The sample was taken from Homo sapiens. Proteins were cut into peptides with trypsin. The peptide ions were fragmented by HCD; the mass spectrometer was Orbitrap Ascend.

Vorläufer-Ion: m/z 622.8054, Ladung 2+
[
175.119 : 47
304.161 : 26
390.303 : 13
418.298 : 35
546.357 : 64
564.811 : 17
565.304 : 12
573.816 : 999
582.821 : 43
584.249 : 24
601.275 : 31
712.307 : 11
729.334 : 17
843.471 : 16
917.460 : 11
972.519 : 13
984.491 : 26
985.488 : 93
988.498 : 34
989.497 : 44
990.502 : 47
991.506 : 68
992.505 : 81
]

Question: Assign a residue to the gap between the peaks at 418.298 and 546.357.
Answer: The gap is 128.059, which matches glutamine (Q), residue mass 128.059.

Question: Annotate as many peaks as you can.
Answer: 175.119 -> y1; 304.161 -> y2; 418.298 -> b1; 546.357 -> b2; 601.275 -> y5-98; 729.334 -> y6-98; 843.471 -> b5-98; 972.519 -> b6-98; 390.303 -> a1; 573.816 -> p-98^2

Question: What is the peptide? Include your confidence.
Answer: [+304.2071]-IQPMS[+79.9663]ER
Probability correct: 0.99